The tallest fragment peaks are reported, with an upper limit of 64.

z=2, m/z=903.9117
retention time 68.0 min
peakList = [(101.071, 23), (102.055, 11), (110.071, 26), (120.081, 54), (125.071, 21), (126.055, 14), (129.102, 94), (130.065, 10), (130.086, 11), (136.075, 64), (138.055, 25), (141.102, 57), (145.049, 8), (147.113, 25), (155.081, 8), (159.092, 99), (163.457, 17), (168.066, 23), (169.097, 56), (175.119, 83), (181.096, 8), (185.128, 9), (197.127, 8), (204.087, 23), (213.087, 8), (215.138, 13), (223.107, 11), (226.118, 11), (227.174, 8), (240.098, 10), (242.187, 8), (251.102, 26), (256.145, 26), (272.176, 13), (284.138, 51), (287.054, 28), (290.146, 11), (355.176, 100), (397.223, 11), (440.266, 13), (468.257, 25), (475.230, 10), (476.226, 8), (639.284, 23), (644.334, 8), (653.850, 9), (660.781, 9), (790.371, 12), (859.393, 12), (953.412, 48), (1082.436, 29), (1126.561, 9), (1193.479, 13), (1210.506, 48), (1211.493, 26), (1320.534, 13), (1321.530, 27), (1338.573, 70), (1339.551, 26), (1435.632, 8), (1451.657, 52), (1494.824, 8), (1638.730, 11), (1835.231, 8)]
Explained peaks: 175.119 -> y1 +R | 290.146 -> y2 +D | 476.226 -> y3 +W | 639.284 -> y4 +Y | 953.412 -> y7 +GQE | 1082.436 -> y8 +E | 1210.506 -> y9 +Q | 1339.551 -> y10 +E | 1638.730 -> y12 +WI | 169.097 -> b2 +AP | 355.176 -> b3 +W | 468.257 -> b4 +I | 1193.479 -> y9-NH3 | 1321.530 -> y10-H2O | 1435.632 -> y11-NH3 | 859.393 -> y13-H2O^2 | 141.102 -> a2 | 440.266 -> a4 | 256.145 -> internal PW-CO | 284.138 -> internal PW | 397.223 -> internal PWI | 101.071 -> immonium Q | 102.055 -> immonium E | 136.075 -> immonium Y | 159.092 -> immonium W
Suggested sequence: APWIEQEGQEYWDR
Certainty: 70%
Runners-up: APWIQQEGQEYWDR as its M+1 isotope - 30%
Precursor neutral mass: 1805.809 Da

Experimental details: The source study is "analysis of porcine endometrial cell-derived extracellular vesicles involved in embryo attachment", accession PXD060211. The sample analysed here came from Sus scrofa domesticus. Sample conditions: strain: primary endometrial cells; material: extracellular vesicles from cell culture medium; medium: DMEM without fetal bovine serum. The protease here was trypsin. The instrument used was Q Exactive.